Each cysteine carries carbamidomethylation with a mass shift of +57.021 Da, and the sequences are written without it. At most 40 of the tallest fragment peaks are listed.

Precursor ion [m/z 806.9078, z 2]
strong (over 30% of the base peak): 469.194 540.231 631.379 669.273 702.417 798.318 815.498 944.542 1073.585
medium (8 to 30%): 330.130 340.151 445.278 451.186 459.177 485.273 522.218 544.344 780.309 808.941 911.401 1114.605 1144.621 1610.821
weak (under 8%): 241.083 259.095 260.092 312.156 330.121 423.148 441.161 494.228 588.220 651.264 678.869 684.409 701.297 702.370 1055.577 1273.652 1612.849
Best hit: (pyro)-QVEEAEEIASVNLAK (confidence 99%)
Modifications: cyclisation to pyroglutamate on the N-terminus; Cleavages seen: 9 of 14; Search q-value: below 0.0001; Precursor neutral mass: 1611.801 Da; Residues the ladder does not order: Q1-E3, N12-K15
Peak annotations:
241.08 → int EE-H2O
259.10 → int EE
312.16 → a(3)
330.13 → int EEA
340.15 → b(3)
445.28 → y(4)
451.19 → b(4)-H2O
469.19 → b(4)
522.22 → b(5)-H2O
540.23 → b(5)
544.34 → y(5)
631.38 → y(6)
651.26 → b(6)-H2O
669.27 → b(6)
684.41 → y(7)-H2O
702.42 → y(7)
780.31 → b(7)-H2O
798.32 → b(7)
815.50 → y(8)
911.40 → b(8)
944.54 → y(9)
1055.58 → y(10)-H2O
1073.59 → y(10)
1144.62 → y(11)

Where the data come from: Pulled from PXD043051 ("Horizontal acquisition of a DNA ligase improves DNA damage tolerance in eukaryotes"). In terms of species, the sample is from Adineta vaga. Sample details: material: whole animal soluble protein extract. Protease for the digest: trypsin. Instrument used: timsTOF Pro.